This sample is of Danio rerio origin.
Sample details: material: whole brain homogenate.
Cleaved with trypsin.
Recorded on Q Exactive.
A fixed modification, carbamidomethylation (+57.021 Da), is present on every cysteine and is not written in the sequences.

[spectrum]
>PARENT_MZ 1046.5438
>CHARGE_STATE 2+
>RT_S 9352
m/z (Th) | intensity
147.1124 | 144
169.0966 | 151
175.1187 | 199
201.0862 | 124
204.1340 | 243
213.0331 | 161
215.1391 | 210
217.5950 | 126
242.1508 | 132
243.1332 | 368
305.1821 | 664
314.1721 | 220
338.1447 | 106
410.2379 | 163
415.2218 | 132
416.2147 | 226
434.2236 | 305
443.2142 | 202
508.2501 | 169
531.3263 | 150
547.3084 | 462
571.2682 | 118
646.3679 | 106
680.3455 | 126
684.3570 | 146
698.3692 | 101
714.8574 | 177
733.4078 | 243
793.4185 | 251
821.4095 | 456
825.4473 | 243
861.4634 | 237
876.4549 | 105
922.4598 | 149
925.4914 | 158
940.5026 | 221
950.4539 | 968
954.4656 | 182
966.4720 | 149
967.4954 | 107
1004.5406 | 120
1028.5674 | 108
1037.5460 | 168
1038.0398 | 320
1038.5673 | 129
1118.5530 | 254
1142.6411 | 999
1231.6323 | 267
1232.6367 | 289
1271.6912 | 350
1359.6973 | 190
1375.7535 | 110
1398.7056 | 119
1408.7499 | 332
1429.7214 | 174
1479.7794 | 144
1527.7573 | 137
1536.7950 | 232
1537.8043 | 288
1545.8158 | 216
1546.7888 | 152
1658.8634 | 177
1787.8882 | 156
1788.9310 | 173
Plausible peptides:
1. LEAELGAHEPAIQSVLETGK	90%
Modifications: none
Monoisotopic mass: 2091.0848 Da
Error: -5.6 ppm
Explained intensity: 82%
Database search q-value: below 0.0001
Protein match: Spectrin alpha chain, non-erythrocytic 1 (sptan1, A0A8M9PQF2)
Location: 1817-1836
Stretches of unproven order: L1-E2, P10-A11
Peaks accounted for:
- 1142.6411: y11
- 950.4539: b9
- 305.1821: y3
- 547.3084: y5
- 821.4095: b8
- 243.1332: b2
- 1271.6912: y12
- 1408.7499: y13
- 1038.0398: precursor-NH3++
- 434.2236: y4
- 1232.6367: b12 isotope
- 1537.8043: y15 isotope
- 1231.6323: b12
- 1118.5530: b11
- 793.4185: a8
- 733.4078: y7
- 204.1340: y2
- 825.4473: y16++
- 861.4634: y8
- 1536.7950: y15
- 416.2147: y4-H2O
- 314.1721: b3
- 1545.8158: b15
- 215.1391: a2
- 443.2142: b4
- 1359.6973: b13
- 714.8574: b14-H2O++
- 1658.8634: b16
- 1429.7214: b14-NH3
- 1037.5460: precursor-H2O++
- 410.2379: internal-PAIQ
- 925.4914: y18++
- 1787.8882: b17
- 169.0966: internal-PA
- 922.4598: a9
- 684.3570: b7
- 147.1124: y1
- 1479.7794: y14
- 1527.7573: b15-H2O
- 242.1508: internal-IQ
- 415.2218: a4
- 680.3455: b13++
- 201.0862: internal-EA
- 1028.5674: y10-NH3
- 338.1447: internal-AHE
- 646.3679: y6